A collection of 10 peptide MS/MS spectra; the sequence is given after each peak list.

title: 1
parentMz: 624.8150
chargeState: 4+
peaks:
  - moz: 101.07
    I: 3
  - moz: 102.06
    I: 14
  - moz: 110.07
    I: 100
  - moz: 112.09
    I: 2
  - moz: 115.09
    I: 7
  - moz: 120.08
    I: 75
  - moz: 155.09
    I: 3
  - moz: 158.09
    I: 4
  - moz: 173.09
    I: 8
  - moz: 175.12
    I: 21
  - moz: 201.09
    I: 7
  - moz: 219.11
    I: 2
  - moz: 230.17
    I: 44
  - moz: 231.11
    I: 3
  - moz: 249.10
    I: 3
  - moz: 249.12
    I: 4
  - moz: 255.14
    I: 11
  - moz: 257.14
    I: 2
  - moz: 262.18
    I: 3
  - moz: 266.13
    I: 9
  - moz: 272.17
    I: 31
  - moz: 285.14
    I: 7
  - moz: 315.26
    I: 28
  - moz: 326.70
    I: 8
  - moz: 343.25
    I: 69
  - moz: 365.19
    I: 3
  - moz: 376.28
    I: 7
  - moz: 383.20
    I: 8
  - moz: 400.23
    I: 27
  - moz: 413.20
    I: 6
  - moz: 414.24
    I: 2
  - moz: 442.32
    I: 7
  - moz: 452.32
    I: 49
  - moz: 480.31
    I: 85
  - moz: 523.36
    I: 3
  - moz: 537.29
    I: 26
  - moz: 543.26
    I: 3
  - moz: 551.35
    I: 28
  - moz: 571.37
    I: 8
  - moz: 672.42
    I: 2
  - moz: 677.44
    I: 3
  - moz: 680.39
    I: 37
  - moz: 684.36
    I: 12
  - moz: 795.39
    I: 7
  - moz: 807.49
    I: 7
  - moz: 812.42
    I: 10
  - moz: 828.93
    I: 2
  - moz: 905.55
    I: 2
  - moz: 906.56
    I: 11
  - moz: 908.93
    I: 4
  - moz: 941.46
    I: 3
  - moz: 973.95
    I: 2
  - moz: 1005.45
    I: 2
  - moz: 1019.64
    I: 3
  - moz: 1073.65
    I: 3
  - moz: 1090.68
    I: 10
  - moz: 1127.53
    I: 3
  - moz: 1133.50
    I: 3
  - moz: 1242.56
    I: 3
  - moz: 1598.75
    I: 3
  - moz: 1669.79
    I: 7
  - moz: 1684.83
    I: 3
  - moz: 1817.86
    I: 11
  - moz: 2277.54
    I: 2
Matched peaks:
175.12  y1
272.17  y2
400.23  y3
537.29  y4
684.36  y5
812.42  y6
941.46  y7
1127.53  y8
1242.56  y9
1598.75  y12
1669.79  y13
908.93  y14(2+)
343.25  b1
480.31  b2
551.35  b3
680.39  b4
414.24  b5(2+)
1684.83  b12
158.09  y1-NH3
255.14  y2-NH3
383.20  y3-NH3
795.39  y6-NH3
315.26  a1
452.32  a2
523.36  a3
173.09  int AE-CO
201.09  int AE
219.11  int FA
257.14  int FH-CO
266.13  int HQ
285.14  int FH
413.20  int QFH
101.07  Imm-Q
102.06  Imm-E
110.07  Imm-H
112.09  Imm-R-NH3
120.08  Imm-F
230.17  whole tag
Possible identities:
1. (tmt)-LHAEFAAERDWEQFHQPR | 0.99

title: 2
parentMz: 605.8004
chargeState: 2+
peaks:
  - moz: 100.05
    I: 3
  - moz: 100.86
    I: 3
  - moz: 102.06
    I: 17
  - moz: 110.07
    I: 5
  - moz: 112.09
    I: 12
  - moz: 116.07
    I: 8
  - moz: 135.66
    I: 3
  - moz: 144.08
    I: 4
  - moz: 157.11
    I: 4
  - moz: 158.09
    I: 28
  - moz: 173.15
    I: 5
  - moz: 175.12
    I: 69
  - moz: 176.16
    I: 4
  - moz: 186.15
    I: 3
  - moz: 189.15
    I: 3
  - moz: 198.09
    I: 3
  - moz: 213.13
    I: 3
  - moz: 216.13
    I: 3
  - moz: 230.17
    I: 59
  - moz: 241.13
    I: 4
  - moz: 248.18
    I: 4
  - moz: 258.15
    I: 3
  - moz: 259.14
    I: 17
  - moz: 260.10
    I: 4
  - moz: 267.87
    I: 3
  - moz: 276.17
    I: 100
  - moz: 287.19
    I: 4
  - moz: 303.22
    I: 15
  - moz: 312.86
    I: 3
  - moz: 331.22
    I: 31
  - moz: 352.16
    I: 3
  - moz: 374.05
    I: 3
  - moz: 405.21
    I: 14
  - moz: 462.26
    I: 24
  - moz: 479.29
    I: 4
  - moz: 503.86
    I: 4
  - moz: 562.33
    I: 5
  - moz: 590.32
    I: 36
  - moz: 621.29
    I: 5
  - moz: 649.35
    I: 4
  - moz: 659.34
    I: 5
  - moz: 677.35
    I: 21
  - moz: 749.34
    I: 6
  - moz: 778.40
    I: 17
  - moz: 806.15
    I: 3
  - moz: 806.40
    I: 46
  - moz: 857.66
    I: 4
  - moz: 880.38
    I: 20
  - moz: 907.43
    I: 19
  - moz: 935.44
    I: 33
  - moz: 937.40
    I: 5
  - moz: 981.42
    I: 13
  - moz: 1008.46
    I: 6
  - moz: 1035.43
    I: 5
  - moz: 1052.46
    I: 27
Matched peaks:
175.12  y1
276.17  y2
405.21  y3
621.29  y5
749.34  y6
880.38  y7
331.22  b1
462.26  b2
590.32  b3
677.35  b4
806.40  b5
935.44  b6
157.11  y1-H2O
158.09  y1-NH3
259.14  y2-NH3
659.34  b4-H2O
303.22  a1
562.33  a3
649.35  a4
778.40  a5
260.10  int MQ
102.06  Imm-E
112.09  Imm-R-NH3
230.17  whole tag
Possible identities:
1. (tmt)-TMQSEETR | 0.99

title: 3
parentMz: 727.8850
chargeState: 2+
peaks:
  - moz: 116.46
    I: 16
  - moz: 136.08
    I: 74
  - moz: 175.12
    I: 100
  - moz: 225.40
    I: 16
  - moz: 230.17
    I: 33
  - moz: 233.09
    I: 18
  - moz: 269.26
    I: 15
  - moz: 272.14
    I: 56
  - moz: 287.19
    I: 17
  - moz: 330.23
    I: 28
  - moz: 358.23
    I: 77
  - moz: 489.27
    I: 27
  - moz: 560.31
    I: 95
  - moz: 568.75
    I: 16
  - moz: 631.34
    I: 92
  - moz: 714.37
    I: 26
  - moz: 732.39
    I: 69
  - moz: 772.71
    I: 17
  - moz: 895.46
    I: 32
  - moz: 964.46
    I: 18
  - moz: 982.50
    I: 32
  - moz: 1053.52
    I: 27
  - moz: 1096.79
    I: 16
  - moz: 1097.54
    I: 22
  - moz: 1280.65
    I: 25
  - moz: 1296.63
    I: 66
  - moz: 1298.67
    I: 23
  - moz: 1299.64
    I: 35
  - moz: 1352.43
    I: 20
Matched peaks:
175.12  y1
1097.54  y10
287.19  b1
358.23  b2
489.27  b3
560.31  b4
631.34  b5
732.39  b6
895.46  b7
982.50  b8
1053.52  b9
1280.65  b11
272.14  y2-NH3
714.37  b6-H2O
964.46  b8-H2O
330.23  a2
136.08  Imm-Y
230.17  whole tag
Possible identities:
1. (tmt)-GAMAATYSALNR | 0.99

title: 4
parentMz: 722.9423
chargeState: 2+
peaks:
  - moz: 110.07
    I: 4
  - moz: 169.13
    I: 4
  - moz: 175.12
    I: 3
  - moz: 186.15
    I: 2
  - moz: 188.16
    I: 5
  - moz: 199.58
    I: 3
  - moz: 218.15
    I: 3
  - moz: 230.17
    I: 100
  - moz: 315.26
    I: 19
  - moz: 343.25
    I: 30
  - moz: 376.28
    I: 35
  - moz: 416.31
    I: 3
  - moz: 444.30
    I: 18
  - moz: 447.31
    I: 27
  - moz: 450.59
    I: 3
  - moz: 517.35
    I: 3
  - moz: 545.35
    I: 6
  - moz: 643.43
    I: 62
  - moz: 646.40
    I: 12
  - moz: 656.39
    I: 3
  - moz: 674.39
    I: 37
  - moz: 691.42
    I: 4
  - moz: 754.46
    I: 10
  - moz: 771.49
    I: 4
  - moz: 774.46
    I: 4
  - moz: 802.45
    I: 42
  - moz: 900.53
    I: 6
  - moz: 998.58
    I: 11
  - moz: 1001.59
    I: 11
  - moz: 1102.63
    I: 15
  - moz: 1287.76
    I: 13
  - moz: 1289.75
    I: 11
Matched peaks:
376.28  y1
447.31  y2
643.43  y4
771.49  y5
900.53  y6
1001.59  y7
1102.63  y8
343.25  b1
444.30  b2
545.35  b3
674.39  b4
802.45  b5
998.58  b7
754.46  y5-NH3
656.39  b4-H2O
315.26  a1
416.31  a2
517.35  a3
646.40  a4
774.46  a5
230.17  whole tag
Possible identities:
1. (tmt)-LTTEQPVAK(tmt) | 0.99

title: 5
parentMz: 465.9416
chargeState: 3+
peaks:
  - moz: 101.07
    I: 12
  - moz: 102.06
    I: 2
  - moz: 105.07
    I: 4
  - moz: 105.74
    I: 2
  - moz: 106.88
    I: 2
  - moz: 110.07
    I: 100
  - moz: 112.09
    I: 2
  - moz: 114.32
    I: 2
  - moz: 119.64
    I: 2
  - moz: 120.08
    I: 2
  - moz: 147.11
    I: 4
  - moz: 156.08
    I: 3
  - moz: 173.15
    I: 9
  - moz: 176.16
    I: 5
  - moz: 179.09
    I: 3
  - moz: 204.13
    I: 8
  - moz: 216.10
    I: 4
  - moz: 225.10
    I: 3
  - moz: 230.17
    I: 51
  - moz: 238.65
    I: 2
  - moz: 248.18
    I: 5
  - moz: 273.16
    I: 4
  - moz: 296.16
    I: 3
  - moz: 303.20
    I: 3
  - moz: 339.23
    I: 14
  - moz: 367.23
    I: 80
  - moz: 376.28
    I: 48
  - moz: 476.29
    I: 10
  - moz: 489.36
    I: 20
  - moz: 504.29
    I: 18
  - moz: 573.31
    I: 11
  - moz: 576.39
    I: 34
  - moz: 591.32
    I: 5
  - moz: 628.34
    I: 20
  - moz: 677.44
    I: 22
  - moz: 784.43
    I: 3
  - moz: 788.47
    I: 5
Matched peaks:
376.28  y1
489.36  y2
576.39  y3
677.44  y4
367.23  b1
504.29  b2
591.32  b3
296.16  b3(2+)
788.47  y5-NH3
573.31  b3-H2O
339.23  a1
476.29  a2
216.10  int SQ
225.10  int HS
101.07  Imm-Q
110.07  Imm-H
230.17  whole tag
Possible identities:
1. (tmt)-HHSQTSLK(tmt) | 0.99

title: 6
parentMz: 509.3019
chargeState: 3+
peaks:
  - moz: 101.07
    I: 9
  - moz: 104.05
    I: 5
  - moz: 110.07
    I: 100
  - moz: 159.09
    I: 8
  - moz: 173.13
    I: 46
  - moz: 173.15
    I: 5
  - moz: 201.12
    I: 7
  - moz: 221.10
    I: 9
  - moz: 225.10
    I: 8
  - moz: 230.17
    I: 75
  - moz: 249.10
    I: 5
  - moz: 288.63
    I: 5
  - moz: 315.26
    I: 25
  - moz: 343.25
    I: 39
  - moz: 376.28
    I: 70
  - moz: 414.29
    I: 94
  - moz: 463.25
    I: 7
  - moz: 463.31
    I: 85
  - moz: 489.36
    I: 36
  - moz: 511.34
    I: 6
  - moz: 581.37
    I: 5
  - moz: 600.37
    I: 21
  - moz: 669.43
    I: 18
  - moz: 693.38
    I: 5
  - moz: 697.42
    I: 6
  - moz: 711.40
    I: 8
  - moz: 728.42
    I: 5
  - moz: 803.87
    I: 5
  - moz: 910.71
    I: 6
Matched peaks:
376.28  y1
463.31  y2
600.37  y3
728.42  y4
343.25  b1
414.29  b2
511.34  b3
697.42  b4
711.40  y4-NH3
315.26  a1
669.43  a4
225.10  int HS
101.07  Imm-Q
110.07  Imm-H
159.09  Imm-W
230.17  whole tag
Possible identities:
1. (tmt)-IAPWTQHSK(tmt) | 0.99

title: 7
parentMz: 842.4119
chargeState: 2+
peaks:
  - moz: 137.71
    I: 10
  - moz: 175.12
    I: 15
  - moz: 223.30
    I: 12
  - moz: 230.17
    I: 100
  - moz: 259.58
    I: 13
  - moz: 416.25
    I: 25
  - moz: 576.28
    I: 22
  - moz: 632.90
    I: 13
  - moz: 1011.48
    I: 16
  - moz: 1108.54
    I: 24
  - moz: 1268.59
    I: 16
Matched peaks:
175.12  y1
1011.48  y8
1108.54  y9
416.25  b1
576.28  b2
230.17  whole tag
Possible identities:
1. (tmt)-WC(cam)PPEVFNYSR | 0.90

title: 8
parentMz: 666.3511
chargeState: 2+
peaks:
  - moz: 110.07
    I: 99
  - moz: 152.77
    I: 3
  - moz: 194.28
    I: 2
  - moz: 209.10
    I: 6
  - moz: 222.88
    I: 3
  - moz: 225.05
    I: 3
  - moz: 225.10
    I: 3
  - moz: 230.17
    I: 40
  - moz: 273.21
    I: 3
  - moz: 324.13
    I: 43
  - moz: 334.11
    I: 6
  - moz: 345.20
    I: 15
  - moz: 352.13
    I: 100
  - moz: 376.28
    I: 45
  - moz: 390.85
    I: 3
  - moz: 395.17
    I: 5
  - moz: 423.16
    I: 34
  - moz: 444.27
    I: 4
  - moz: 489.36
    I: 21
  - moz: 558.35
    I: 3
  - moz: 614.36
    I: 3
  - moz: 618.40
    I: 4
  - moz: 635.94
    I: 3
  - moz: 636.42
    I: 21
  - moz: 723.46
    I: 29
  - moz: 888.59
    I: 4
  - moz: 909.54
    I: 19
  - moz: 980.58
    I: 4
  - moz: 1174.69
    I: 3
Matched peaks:
376.28  y1
489.36  y2
636.42  y3
723.46  y4
909.54  y5
980.58  y6
352.13  b3
423.16  b4
334.11  b3-H2O
324.13  a3
395.17  a4
209.10  int HA
110.07  Imm-H
230.17  whole tag
Possible identities:
1. (ac)-GDHAWSFLK(tmt) | 0.99

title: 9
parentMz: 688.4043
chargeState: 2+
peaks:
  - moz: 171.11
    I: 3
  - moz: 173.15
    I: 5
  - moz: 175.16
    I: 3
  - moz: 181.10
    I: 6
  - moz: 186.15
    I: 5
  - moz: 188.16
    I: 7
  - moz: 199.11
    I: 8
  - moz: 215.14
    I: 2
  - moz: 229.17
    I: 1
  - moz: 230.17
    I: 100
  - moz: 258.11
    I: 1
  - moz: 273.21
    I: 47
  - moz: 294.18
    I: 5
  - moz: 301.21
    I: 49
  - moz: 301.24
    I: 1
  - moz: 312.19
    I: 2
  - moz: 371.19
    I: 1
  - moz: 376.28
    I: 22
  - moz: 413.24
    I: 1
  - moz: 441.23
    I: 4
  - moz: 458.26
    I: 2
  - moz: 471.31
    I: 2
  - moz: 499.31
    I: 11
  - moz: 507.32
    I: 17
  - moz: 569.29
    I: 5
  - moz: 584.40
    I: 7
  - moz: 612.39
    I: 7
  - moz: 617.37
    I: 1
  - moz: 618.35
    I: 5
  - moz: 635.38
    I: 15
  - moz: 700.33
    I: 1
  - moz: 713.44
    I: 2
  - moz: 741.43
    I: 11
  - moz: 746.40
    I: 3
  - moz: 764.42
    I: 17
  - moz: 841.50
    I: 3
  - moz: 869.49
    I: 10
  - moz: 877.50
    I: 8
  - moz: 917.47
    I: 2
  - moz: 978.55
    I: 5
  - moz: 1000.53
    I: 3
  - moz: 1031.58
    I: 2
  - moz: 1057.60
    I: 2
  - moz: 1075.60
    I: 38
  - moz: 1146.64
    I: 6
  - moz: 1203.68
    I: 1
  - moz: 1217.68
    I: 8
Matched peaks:
376.28  y1
507.32  y2
635.38  y3
764.42  y4
877.50  y5
978.55  y6
1075.60  y7
301.21  b1
499.31  b3
612.39  b4
741.43  b5
869.49  b6
1000.53  b7
617.37  y3-H2O
618.35  y3-NH3
746.40  y4-H2O
1057.60  y7-H2O
273.21  a1
471.31  a3
584.40  a4
713.44  a5
841.50  a6
171.11  int PT-CO
181.10  int PT-H2O
199.11  int PT
215.14  int TI
258.11  int EQ
294.18  int PTI-H2O
312.19  int PTI
371.19  int IEQ
441.23  int PTIE
569.29  int PTIEQ
700.33  int PTIEQM
230.17  whole tag
Possible identities:
1. (tmt)-APTIEQMK(tmt) | 0.99

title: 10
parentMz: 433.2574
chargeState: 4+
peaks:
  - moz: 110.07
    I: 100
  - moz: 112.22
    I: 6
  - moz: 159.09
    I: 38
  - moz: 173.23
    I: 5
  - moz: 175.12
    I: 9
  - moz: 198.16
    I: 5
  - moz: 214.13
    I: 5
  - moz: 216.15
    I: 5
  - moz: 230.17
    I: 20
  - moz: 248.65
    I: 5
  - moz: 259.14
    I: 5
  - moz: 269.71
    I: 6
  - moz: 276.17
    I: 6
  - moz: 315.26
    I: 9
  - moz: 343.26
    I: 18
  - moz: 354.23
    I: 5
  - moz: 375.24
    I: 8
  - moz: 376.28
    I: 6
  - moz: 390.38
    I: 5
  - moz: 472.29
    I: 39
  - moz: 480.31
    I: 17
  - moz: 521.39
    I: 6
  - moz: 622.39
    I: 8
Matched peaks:
175.12  y1
276.17  y2
375.24  y3
472.29  y4
343.26  b1
480.31  b2
622.39  b4
259.14  y2-NH3
315.26  a1
110.07  Imm-H
159.09  Imm-W
230.17  whole tag
Possible identities:
1. (tmt)-IHAAVTWIHPVTR | 0.99

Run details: Source organism: Homo sapiens. Kinobeads competition pull-down with PARP inhibitors (olaparib, talazoparib, niraparib) in a lysate mix of human cell lines and placenta, in a 9-point dose-response with TMT quantification. The aim is to find kinase off-targets of each inhibitor. Proteolysis was carried out with trypsin.